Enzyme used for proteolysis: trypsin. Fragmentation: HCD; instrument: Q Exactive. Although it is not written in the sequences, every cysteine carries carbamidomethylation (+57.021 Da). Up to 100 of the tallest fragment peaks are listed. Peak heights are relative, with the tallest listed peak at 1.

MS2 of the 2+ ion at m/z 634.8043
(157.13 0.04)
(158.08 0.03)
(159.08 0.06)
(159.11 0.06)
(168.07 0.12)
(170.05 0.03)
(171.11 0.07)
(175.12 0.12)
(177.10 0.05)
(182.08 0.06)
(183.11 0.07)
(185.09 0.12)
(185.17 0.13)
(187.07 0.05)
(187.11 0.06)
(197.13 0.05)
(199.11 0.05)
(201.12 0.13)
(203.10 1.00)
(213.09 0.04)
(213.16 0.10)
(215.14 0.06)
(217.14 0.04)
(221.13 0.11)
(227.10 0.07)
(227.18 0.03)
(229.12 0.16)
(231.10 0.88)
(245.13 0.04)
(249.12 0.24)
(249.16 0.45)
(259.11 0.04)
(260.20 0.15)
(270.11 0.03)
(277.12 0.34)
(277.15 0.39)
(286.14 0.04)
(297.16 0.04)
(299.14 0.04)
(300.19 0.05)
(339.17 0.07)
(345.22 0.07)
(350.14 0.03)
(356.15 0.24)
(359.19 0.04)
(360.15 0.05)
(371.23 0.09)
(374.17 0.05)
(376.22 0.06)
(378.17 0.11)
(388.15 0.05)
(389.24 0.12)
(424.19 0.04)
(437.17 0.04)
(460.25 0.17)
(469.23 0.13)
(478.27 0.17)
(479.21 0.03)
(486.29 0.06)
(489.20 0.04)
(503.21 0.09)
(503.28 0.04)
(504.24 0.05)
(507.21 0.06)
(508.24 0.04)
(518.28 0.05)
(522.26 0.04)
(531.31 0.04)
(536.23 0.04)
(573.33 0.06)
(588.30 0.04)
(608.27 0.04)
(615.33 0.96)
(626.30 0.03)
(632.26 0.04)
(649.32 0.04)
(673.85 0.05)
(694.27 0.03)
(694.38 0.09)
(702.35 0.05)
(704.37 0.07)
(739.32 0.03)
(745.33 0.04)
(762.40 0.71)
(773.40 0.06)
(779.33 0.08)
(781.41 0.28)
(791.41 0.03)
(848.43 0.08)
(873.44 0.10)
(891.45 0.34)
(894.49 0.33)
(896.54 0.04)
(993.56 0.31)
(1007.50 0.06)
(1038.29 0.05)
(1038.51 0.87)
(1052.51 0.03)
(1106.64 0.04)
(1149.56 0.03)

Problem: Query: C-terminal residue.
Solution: Lysine (K)

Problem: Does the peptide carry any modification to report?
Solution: No.

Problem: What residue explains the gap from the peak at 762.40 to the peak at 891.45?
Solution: The two peaks differ by 129.05; this matches glutamate (E), residue mass 129.04.

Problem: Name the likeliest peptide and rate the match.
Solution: TEFEFPEELK (99%)

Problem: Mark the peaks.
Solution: 199.11 is PE-CO internal, 203.10 is a2, 213.09 is b2-H2O, 227.10 is PE internal, 231.10 is b2, 245.13 is FP internal, 249.12 is EF-CO internal, 259.11 is EF-H2O internal, 260.20 is y2, 277.12 is EF internal, 356.15 is PEE internal, 360.15 is b3-H2O, 371.23 is y3-H2O, 374.17 is EFP internal, 378.17 is b3, 389.24 is y3, 424.19 is FEF internal, 469.23 is PEEL internal, 479.21 is a4, 489.20 is b4-H2O, 503.21 is EFPE internal, 507.21 is b4, 518.28 is y4, 615.33 is y5, 626.30 is precursor-NH3++, 762.40 is y6, 873.44 is y7-H2O, 891.45 is y7, 1038.51 is y8, 1149.56 is y9-H2O
Probably mixed in: YLVLSYGEVVK, 2+, precursor 635.36. Ions: 277.15 is b2, 376.22 is b3, 531.31 is y5, 694.38 is y6, 781.41 is y7, 894.49 is y8, 993.56 is y9, 1106.64 is y10